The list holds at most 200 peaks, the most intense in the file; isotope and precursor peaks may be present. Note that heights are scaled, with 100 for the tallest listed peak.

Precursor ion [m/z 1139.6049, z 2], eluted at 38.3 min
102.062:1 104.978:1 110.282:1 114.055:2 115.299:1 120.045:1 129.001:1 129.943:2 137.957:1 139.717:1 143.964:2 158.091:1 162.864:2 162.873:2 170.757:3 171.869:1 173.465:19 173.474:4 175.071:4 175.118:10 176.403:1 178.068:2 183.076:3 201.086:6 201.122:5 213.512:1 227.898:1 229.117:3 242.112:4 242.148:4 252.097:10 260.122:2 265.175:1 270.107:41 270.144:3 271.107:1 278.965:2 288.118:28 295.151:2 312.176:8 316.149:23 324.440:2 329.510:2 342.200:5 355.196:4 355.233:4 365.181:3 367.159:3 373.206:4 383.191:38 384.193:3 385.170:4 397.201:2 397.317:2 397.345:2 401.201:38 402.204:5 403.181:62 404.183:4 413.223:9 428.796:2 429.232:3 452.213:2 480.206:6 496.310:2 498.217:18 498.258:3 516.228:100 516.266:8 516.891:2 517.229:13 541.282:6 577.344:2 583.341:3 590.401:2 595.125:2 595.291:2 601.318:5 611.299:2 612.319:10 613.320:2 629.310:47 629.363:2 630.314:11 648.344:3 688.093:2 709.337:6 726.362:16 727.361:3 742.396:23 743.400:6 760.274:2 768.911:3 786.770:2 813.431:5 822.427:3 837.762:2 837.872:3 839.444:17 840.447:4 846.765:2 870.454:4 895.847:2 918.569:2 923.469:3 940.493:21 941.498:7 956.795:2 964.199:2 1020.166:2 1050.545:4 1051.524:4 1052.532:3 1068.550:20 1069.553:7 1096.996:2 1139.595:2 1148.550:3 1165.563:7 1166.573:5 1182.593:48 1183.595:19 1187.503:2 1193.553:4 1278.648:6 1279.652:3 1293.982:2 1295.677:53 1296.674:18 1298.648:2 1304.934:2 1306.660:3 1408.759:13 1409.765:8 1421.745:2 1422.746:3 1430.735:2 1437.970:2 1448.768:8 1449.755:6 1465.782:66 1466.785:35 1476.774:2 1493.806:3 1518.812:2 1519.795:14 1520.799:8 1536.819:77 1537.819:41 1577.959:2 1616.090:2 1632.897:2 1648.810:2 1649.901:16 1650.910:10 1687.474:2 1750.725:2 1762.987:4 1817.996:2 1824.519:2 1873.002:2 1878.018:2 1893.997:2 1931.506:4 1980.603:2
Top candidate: [Acetyl]-ASSLDLIAGLLNQTLNAQTHR
Chance of being right: 99%
Molecular formula: C97H164N30O33; Calculated monoisotopic mass: 2277.2077 Da; Bond coverage: 20 of 20; From protein: Importin N-terminal domain-containing protein (CTHT_0061850, G0SFF4); Residues whose order the peaks leave open: none
Identified fragments: y1 at 175.118 | y2 at 312.176 | y3 at 413.223 | y4 at 541.282 | y5 at 612.319 | y6 at 726.362 | y7 at 839.444 | y8 at 940.493 | y9 at 1068.550 | y10 at 1182.593 | y11 at 1295.677 | y11(2+) at 648.344 | y12 at 1408.759 | y13 at 1465.782 | y14 at 1536.819 | y14(2+) at 768.911 | y15 at 1649.901 | y16 at 1762.987 | y17 at 1878.018 | b1 at 114.055 | b2 at 201.086 | b3 at 288.118 | b4 at 401.201 | b5 at 516.228 | b6 at 629.310 | b7 at 742.396 | b8 at 813.431 | b9 at 870.454 | y1-NH3 at 158.091 | y2-NH3 at 295.151 | y5-NH3 at 595.291 | y6-NH3 at 709.337 | y8-NH3 at 923.469 | y9-H2O at 1050.545 | y9-NH3 at 1051.524 | y10-NH3 at 1165.563 | y11-NH3 at 1278.648 | y13-NH3 at 1448.768 | y14-H2O at 1518.812 | y14-NH3 at 1519.795 | b2-H2O at 183.076 | b3-H2O at 270.107 | b4-H2O at 383.191 | b5-H2O at 498.217 | b6-H2O at 611.299 | b14-NH3 at 1422.746 | a3 at 260.122 | a4 at 373.206 | a6 at 601.318 | internal-SS at 175.071 | internal-SL at 201.122 | internal-LD at 229.117 | internal-IAG at 242.148 | internal-SLD at 316.149 | internal-LDL at 342.200 | internal-LIAG at 355.233 | internal-SSLD at 403.181 | internal-SLDL at 429.232 | b4-H2O isotope at 384.193 | b4 isotope at 402.204 | internal-SSLD isotope at 404.183 | b5 isotope at 517.229 | y5 isotope at 613.320 | b6 isotope at 630.314 | y6 isotope at 727.361 | b7 isotope at 743.400 | y7 isotope at 840.447 | y8 isotope at 941.498 | y9-NH3 isotope at 1052.532 | y9 isotope at 1069.553 | y10-NH3 isotope at 1166.573 | y10 isotope at 1183.595 | y11-NH3 isotope at 1279.652 | y11 isotope at 1296.674 | y12 isotope at 1409.765 | y13 isotope at 1466.785 | y14-NH3 isotope at 1520.799 | y14 isotope at 1537.819 | y15 isotope at 1650.910

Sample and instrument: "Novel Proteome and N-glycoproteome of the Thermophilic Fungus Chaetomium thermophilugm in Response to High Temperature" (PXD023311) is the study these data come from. This sample is of Thermochaetoides thermophila origin. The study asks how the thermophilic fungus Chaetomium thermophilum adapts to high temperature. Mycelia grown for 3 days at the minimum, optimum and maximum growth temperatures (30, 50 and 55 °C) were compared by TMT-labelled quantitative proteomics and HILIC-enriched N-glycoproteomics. Recorded for this sample: strain: CGMCC 3.17990; material: mycelium; medium: CCM medium; time: 3 days growth; temperature: 30, 50 and 55 °C mixed in one TMT set; fraction: 12. Digestion: trypsin. Acquired on Q Exactive Plus with HCD.